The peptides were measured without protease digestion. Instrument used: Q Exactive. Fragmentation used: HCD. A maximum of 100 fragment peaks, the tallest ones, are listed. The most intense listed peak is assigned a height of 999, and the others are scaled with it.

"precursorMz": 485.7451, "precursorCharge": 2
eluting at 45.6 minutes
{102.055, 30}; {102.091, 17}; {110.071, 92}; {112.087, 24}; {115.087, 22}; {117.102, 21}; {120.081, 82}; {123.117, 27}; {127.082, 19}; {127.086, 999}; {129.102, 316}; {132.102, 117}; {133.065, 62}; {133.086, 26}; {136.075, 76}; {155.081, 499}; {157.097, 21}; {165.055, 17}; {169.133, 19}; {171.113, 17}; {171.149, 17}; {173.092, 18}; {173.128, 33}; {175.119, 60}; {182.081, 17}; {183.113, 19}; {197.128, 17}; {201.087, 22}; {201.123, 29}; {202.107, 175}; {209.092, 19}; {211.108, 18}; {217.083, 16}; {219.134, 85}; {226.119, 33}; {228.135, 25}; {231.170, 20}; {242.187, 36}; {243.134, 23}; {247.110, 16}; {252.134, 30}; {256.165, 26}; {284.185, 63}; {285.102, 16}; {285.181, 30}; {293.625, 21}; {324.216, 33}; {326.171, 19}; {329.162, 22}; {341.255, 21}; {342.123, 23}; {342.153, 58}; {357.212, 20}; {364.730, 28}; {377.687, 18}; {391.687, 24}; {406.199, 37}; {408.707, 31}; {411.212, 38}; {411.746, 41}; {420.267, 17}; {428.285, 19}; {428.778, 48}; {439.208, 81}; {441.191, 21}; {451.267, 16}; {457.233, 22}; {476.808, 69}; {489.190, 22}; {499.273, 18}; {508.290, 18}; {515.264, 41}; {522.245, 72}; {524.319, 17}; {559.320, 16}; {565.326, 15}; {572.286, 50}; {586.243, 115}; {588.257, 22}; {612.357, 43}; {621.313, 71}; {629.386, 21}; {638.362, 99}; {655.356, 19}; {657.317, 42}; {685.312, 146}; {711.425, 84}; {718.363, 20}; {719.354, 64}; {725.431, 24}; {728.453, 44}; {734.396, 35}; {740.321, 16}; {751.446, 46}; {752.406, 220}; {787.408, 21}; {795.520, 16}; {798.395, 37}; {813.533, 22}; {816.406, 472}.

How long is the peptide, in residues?
It contains 9 residues.

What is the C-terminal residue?
Leucine or isoleucine, L/I.

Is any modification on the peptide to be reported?
Yes. To report: oxidation on M7.

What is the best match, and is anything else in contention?
GPPFGHM[Oxidation]VL (0.99)

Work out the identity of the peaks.
Imm-H = 110.07 | Imm-F = 120.08 | a2 = 127.09 | y1 = 132.10 | b2 = 155.08 | y2 = 231.17 | internal M[Oxidation]V = 247.11 | b3 = 252.13 | internal HM[Oxidation] = 285.10 | internal GHM[Oxidation] = 342.12 | internal FGH = 342.15 | y7++ = 408.71 | internal PFGH = 439.21 | internal GHM[Oxidation]V = 441.19 | y4-CH4SO = 451.27 | y8++ = 457.23 | internal FGHM[Oxidation] = 489.19 | y5-CH4SO = 508.29 | y4 = 515.26 | y5 = 572.29 | internal PFGHM[Oxidation] = 586.24 | y6-CH4SO = 655.36 | internal PFGHM[Oxidation]V = 685.31 | y6 = 719.35 | b7 = 740.32 | y7-CH4SO = 752.41 | y7 = 816.41

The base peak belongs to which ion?
That peak, m/z 127.086, is a2: the first 2 residues (GP), charge 1+, minus CO.

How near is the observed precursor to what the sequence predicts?
Computed m/z 485.7444, giving +1.5 ppm error.

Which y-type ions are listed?
y1, y2, y4, y5, y6, y7 and y8.

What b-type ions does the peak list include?
b2, b3 and b7.